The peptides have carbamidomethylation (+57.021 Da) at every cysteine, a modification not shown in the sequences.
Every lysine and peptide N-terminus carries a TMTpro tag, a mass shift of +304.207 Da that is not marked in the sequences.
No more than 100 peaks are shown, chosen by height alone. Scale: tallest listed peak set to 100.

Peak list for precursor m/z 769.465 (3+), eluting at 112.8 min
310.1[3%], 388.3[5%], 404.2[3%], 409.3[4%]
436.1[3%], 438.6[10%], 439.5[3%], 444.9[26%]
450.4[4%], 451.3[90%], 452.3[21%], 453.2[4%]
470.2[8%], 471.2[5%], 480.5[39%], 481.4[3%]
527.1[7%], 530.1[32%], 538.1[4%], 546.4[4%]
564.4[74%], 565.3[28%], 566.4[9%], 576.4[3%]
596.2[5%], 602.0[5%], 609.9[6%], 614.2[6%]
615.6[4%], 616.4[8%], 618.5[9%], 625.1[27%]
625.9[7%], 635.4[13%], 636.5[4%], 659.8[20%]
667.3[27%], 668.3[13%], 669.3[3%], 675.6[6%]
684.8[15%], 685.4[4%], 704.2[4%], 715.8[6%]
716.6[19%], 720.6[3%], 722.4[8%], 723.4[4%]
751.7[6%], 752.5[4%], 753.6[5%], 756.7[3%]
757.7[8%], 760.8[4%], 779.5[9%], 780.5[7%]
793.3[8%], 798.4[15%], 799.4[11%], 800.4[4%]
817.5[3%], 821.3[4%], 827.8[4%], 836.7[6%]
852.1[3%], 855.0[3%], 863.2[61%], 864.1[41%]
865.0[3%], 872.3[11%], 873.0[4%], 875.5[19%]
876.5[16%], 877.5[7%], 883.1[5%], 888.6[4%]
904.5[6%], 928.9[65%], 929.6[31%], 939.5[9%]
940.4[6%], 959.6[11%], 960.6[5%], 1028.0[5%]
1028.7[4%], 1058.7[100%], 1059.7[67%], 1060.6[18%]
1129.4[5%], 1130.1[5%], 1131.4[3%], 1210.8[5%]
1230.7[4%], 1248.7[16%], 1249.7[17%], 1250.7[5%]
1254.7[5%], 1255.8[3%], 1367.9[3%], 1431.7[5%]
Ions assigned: y1+ 451.3; y2+ 564.4; y3+ 635.4; y4+ 722.4; y5+ 779.5; y6+ 939.5; y8++ 576.4; y9+ 1248.7; y9++ 625.1; b1+ 404.2; b3+ 618.5; b5+ 817.5; b6+ 888.6; b6++ 444.9; b7+ 959.6; b7++ 480.5; b8+ 1058.7; b8++ 530.1; b10+ 1254.7; b11+ 1367.9; b11++ 684.8; b13++ 793.3; b15++ 872.3; b16++ 928.9; y2-H2O+ 546.4; b15-H2O++ 863.2; y1+ M+1 452.3; y2+ M+1 565.3; y3+ M+1 636.5; y4+ M+1 723.4; y6+ M+1 940.4; b7+ M+1 960.6; b8+ M+1 1059.7; b10+ M+1 1255.8
Shortlist: {"VTLAQAAVPVLCGSALK": "99%"}
Theoretical neutral mass: 2305.3689 Da; Backbone bonds with an ion: 14 of 16; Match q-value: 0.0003; Protein: Ribosome-releasing factor 2, mitochondrial (Gfm2, Q5BJP6); Residues: 318-334; Stretches of unproven order: T2-L3, A4-Q5

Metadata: This sample is of Rattus norvegicus origin. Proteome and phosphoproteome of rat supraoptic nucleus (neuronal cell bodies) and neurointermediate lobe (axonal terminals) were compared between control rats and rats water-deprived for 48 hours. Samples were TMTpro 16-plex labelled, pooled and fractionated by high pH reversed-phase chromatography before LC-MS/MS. The sample: strain: Sprague Dawley; material: supraoptic nucleus (neuronal cell bodies); group: treatments mixed within TMT plex: control and 48 h water deprivation; fraction: 12. Peptides were generated by digestion with trypsin. Setup: Orbitrap Fusion Lumos, CID. Fragments were measured at unit resolution, so match them within 0.5 m/z.